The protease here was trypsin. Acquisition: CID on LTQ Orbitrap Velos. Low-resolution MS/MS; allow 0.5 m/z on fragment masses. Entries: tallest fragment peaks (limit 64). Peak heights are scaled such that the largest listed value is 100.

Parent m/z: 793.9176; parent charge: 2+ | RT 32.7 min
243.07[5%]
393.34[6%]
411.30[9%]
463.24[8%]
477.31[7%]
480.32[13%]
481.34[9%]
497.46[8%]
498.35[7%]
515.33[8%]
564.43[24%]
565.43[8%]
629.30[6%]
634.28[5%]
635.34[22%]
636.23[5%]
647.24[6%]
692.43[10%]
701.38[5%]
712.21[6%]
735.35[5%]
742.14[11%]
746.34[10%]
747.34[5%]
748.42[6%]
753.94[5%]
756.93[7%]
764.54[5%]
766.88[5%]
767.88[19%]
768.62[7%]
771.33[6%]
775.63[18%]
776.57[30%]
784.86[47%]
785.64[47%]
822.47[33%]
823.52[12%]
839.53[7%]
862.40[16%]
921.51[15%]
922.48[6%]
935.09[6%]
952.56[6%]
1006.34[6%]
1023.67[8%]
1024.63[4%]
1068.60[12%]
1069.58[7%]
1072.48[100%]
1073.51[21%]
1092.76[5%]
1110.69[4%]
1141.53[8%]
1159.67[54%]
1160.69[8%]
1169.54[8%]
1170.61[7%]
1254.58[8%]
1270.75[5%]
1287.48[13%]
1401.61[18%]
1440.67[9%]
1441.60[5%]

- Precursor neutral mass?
  Result 1585.821 Da; calc: (m/z − 1.00728) × 2.

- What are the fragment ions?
  y4 at 477.31 | y5 at 564.43 | y6 at 635.34 | y7 at 748.42 | y8 at 862.40 | y10 at 1072.48 | y11 at 1159.67 | y12 at 1287.48 | y13 at 1401.61 | y13 2+ at 701.38 | b5 at 515.33 | b8 at 839.53 | b9 at 952.56 | b10 at 1023.67 | b11 at 1110.69 | b13 at 1254.58 | b14 at 1440.67 | y11-H2O at 1141.53 | y12-NH3 at 1270.75 | y13-H2O 2+ at 692.43 | b4-NH3 at 411.30 | b8-NH3 at 822.47 | a12 at 1169.54 | p-H2O 2+ at 784.86 | y5 13C at 565.43 | y6 13C at 636.23 | b8-NH3 13C at 823.52 | b10 13C at 1024.63 | y10 13C at 1073.51 | y11 13C at 1160.69 | b14 13C at 1441.60

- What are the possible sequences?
  GKNQSPINLASSGWK (99%)